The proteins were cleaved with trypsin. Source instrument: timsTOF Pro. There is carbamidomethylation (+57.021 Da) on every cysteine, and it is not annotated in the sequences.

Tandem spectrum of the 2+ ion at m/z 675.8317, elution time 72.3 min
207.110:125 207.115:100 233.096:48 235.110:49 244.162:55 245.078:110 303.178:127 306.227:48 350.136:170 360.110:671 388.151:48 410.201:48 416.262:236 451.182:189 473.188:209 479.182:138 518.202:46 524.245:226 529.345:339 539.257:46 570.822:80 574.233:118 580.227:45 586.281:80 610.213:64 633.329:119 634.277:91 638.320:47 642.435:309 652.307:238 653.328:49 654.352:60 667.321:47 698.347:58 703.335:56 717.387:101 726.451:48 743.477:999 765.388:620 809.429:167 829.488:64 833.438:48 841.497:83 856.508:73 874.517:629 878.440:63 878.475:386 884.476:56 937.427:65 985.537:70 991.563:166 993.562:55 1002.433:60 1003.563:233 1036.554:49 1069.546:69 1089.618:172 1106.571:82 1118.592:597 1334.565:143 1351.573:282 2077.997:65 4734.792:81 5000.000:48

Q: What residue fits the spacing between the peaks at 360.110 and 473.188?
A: Observed 113.078, residue mass 113.084, matched to leucine or isoleucine (L/I).

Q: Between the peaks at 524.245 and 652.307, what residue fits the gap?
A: The gap amounts to 128.062; the matching residue is glutamine (Q) at residue mass 128.059.

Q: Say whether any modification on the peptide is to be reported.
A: None to report.

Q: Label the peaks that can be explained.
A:
y4: 524.245
y5 +Q: 652.307
y6 +L: 765.388
y7 +L: 878.475
y8 +L: 991.563
y9 +D: 1106.571
b2 +DE: 245.078
b3 +D: 360.110
b4 +L: 473.188
b5 +L: 586.281
parent-NH3^2: 667.321
int DFS: 350.136

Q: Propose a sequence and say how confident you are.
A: DEDLLLQDFSR (confidence 0.99)

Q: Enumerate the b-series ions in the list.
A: b2, b3, b4 and b5.

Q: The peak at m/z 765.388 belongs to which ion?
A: Peak m/z 765.388 -> y6: the last 6 residues (LQDFSR), charge 1+.

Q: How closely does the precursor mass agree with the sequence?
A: Calculation gives m/z 675.8304, hence an error of +1.9 ppm.